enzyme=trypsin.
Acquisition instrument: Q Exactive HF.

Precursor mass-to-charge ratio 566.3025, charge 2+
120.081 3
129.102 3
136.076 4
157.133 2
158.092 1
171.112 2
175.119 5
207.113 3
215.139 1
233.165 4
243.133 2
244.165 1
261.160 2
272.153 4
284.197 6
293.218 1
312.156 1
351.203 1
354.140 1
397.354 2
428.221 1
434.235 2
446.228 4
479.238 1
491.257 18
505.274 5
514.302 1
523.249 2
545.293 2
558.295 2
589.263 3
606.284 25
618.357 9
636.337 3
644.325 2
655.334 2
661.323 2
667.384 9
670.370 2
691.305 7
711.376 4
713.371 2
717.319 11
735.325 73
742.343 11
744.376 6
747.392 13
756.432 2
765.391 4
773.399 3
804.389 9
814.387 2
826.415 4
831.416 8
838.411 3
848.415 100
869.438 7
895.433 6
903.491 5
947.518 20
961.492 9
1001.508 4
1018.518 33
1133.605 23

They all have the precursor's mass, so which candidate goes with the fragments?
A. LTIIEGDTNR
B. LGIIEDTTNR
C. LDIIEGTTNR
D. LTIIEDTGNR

Option B.

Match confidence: 99%
Marked peaks: y1 175.12, y4 491.26, y5 606.28, y6 735.33, y7 848.42, y8 961.49, y9 1018.52, b2 171.11, b3 284.20, y1-NH3 158.09, y5-NH3 589.26, y6-H2O 717.32, internal-IE-CO 215.14, internal-IE 243.13